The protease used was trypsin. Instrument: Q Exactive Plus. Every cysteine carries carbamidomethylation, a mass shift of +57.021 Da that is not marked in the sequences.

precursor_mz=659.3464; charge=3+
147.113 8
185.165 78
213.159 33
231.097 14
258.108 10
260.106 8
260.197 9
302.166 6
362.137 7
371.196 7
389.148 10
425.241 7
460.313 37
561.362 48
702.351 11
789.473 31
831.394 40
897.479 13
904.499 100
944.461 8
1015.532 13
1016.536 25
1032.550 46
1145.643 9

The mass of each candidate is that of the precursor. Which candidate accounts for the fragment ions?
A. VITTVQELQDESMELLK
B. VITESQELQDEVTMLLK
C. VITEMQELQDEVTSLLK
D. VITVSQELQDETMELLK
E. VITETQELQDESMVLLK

C; VITEMQELQDEVTSLLK. Match counts for b and y ions: 3 for A, 3 for B, 11 for C, 3 for D and 3 for E.

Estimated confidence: 99%
Fragment annotation:
904.499 y8+
185.165 a2+
561.362 y5+
1032.550 y9+
831.394 b7+
460.313 y4+
213.159 b2+
789.473 y7+
231.097 TE internal
1015.532 y9-NH3+
702.351 b6+
389.148 EMQ internal
258.108 QE internal
1145.643 y10+
260.197 y2+
260.106 MQ internal
147.113 y1+
362.137 TEM internal
425.241 b4-H2O+